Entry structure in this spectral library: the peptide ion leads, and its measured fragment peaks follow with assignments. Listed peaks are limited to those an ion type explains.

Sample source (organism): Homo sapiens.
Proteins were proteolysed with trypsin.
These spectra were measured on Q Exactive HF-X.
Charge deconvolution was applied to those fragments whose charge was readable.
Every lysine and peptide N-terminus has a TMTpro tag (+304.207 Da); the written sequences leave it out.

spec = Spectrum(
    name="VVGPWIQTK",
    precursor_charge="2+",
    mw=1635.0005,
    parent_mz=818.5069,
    ms2=[(404.283,100,"b1"),(503.352,52,"b2"),(376.288,46,"a1"),(451.321,42,"y1"),(305.214,41,"cleaved tag"),(680.427,37,"y3"),(560.374,35,"b3"),(552.369,34,"y2"),(1636.012,32,"p"),(843.506,30,"b5"),(1133.667,28,"y7"),(793.512,24,"y4"),(956.592,22,"b6"),(815.512,20,"a5"),(1076.643,18,"y6"),(1232.733,18,"y8"),(341.161,16,"internal GPW"),(663.400,13,"y3-NH3"),(1084.651,11,"b7"),(928.595,8,"a6"),(284.139,8,"internal PW"),(979.588,7,"y5"),(159.092,6,"imm. W"),(454.246,6,"internal GPWI"),(662.418,6,"y3-H2O"),(256.145,6,"internal PW-CO"),(475.357,5,"a2"),(1185.697,4,"b8"),(155.082,4,"internal GP"),(440.230,4,"internal VGPW"),(1115.654,3,"y7-H2O"),(397.224,3,"internal PWI"),(1116.639,3,"y7-NH3"),(534.358,2,"y2-H2O")]
)
Certainty: 99%

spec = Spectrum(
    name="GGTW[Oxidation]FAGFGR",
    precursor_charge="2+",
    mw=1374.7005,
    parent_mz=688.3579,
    ms2=[(120.081,100,"imm. F"),(305.214,100,"cleaved tag"),(175.119,81,"y1"),(1375.708,70,"p"),(722.380,46,"b4"),(158.093,32,"y1-NH3"),(215.114,31,"y2-NH3"),(520.306,29,"b3"),(436.231,25,"y4"),(507.267,24,"y5"),(856.412,23,"y7"),(112.087,22,"imm. R-NH3"),(654.335,16,"y6"),(492.310,15,"a3"),(997.508,14,"b7"),(940.489,14,"b6"),(869.451,13,"b5"),(1014.477,13,"y9"),(232.140,13,"y2"),(419.204,13,"y4-NH3"),(419.257,12,"b2"),(379.209,12,"y3"),(841.452,12,"a5"),(362.182,11,"y3-NH3"),(502.295,9,"b3-H2O"),(957.453,8,"y8"),(637.309,7,"y6-NH3"),(362.236,7,"b1"),(679.353,7,"p-H2O(2+)"),(157.108,6,"y1-H2O"),(704.370,6,"b4-H2O"),(490.242,5,"y5-NH3"),(694.384,4,"a4")]
)
Certainty: 90%